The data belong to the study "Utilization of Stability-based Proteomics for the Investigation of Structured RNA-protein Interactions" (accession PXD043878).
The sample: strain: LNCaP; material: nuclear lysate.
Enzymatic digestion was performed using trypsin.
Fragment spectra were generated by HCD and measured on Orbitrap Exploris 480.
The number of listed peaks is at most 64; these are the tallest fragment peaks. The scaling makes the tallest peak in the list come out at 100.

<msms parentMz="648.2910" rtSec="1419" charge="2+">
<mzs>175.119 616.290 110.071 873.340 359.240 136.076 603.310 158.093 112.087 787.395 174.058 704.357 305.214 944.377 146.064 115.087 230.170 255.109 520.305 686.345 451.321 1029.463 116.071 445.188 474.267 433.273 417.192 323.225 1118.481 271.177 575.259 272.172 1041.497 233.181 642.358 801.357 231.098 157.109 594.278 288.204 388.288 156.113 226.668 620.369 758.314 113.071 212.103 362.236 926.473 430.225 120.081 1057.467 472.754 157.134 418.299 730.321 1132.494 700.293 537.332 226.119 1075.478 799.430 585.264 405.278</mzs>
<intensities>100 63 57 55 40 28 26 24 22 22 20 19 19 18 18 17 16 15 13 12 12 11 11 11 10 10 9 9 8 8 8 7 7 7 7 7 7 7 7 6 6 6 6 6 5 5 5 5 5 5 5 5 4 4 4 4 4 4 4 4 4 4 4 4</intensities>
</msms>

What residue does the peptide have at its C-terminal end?
Arginine, symbol R.

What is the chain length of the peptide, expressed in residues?
10 residues in total.

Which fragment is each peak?
175.12 y1, 288.20 y2, 359.24 y3, 474.27 y4, 603.31 y5, 704.36 y6, 174.06 b1, 445.19 b3, 157.11 y1-18, 158.09 y1-17, 271.18 y2-17, 686.35 y6-18, 787.40 y7-64, 758.31 b6-64, 873.34 b7-64, 944.38 b8-64, 1057.47 b9-64, 146.06 a1, 417.19 a3, 616.29 precursor-64(2+), 112.09 Imm-R-17

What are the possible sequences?
(+42.01)-MDRM(+15.99)TEDALR
How sure: confident
Could also be: -